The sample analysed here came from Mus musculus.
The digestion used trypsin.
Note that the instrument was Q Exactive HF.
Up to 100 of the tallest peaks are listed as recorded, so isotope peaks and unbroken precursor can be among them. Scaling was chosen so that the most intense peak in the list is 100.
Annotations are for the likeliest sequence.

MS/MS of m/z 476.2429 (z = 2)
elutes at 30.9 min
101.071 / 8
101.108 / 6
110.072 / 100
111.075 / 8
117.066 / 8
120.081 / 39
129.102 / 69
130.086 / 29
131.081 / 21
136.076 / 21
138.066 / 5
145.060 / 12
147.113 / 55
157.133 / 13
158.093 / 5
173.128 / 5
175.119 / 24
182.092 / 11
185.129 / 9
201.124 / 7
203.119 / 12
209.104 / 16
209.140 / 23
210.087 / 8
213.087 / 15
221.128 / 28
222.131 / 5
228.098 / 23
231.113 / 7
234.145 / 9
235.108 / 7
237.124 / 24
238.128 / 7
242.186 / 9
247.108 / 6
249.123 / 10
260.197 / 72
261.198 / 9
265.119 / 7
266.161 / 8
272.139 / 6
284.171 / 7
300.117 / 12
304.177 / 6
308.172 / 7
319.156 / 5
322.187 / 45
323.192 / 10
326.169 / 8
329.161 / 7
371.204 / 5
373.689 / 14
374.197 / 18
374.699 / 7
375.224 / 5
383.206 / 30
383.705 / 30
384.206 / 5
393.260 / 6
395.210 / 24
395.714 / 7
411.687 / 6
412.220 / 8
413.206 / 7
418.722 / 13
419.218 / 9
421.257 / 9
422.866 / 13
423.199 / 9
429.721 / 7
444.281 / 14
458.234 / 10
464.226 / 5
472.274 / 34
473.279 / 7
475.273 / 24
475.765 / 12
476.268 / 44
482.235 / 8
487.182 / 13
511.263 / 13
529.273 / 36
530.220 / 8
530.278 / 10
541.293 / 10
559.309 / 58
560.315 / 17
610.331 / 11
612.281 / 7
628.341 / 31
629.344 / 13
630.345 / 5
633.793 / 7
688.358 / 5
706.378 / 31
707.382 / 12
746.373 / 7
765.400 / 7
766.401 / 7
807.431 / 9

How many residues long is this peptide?
The peptide is 9 residues long.

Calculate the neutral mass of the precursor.
The expression (m/z − 1.00728) × 2 evaluates to 950.471 Da.

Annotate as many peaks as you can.
* 260.197 = y2
* 129.102 = y1-H2O
* 559.309 = y5
* 147.113 = y1
* 120.081 = imm(F)
* 472.274 = y4
* 706.378 = y6
* 130.086 = y1-NH3
* 395.210 = y7-H2O++
* 228.098 = b3-H2O
* 560.315 = y5 isotope
* 300.117 = internal SPD
* 707.382 = y6 isotope
* 145.060 = b2
* 541.293 = y5-H2O
* 807.431 = y7
* 242.186 = y2-H2O
* 261.198 = y2 isotope
* 326.169 = internal PDL
* 117.066 = a2
* 413.206 = internal SPDL
* 395.714 = y7-H2O++ isotope
* 473.279 = y4 isotope
* 101.108 = imm(K)
* 375.224 = y3

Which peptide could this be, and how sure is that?
GSTFSPDLK (very strong)

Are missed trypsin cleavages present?
None.

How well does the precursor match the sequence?
Expected m/z 476.2427; deviation +0.4 ppm.

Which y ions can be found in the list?
y1, y2, y3, y4, y5, y6 and y7.

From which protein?
Zinc finger protein 638 (Znf638, Q61464), residues 1095 to 1103; number of other genes with the same peptide: 1.